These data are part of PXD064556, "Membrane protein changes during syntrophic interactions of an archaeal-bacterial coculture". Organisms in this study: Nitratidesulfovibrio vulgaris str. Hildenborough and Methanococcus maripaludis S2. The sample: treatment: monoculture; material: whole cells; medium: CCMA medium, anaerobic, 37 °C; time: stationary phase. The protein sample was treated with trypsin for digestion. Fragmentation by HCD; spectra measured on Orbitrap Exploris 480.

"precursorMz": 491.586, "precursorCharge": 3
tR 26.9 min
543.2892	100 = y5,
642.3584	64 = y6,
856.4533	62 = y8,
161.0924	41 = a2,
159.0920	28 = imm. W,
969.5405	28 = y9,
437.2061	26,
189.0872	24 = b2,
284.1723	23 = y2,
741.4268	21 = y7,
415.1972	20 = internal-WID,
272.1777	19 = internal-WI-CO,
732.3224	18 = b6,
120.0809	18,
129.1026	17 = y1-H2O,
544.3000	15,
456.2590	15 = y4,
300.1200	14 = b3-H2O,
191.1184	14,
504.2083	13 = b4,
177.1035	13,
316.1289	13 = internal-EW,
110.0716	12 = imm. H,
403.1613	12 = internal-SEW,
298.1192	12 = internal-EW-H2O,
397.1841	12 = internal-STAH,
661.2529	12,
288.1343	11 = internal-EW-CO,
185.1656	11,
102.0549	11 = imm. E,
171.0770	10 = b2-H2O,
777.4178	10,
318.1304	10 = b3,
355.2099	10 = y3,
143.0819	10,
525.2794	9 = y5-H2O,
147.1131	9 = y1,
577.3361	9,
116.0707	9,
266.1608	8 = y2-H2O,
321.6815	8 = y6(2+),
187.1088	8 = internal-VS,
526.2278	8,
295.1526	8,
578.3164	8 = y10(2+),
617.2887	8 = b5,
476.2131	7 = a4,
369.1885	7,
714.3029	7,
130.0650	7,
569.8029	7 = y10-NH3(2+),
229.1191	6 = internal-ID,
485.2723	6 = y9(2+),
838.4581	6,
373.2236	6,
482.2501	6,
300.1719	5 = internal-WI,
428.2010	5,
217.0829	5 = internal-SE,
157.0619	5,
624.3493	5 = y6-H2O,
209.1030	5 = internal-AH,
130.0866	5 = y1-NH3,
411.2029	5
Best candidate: TSEWIDVVSTAHK, 99%
Chemical formula: C65H101N17O22
Backbone bonds with an ion: 11 of 12
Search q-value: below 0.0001
Protein: 5-amino-6-(D-ribitylamino)uracil--L-tyrosine 4-hydroxyphenyl transferase 1 (cofH1, Q6M161)
Residues: 191-203
Taxon: Methanococcus maripaludis
Precursor neutral mass: 1471.736 Da
Order not fixed by the main ion series: T1-S2